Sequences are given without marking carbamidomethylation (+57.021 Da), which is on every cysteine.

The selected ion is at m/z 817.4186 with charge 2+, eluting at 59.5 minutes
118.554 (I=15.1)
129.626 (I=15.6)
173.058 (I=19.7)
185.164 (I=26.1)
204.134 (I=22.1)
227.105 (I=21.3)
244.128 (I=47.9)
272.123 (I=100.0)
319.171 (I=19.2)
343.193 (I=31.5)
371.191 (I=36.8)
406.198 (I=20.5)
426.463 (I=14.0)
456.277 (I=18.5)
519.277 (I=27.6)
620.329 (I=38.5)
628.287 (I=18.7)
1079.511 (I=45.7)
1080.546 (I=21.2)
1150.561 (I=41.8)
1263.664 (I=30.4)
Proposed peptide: N[Deamidated]GVVLASDSAVTLSDGK (confidence 95%)
PTMs: deamidation on N1
Elemental formula: C68H116N18O28
Theoretical neutral mass: 1632.8206 Da
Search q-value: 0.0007
Observed mass: 1632.823 Da
Residues the ladder does not order: N1-G2, S7-V11, S14-D15, G16-K17
Peak annotations:
173.058 → b2
204.134 → y2
244.128 → a3
272.123 → b3
371.191 → b4
406.198 → y4
519.277 → y5
620.329 → y6
1079.511 → y11
1150.561 → y12
1263.664 → y13

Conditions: The origin of the sample is Streptococcus pneumoniae TIGR4. Experimental condition: strain: TIGR4; material: purified 70S ribosome; genotype: wild type; extract: in-gel trypsin digest, three gel slices. Peptides were generated by digestion with trypsin. What were the spectra measured on? Q Exactive HF.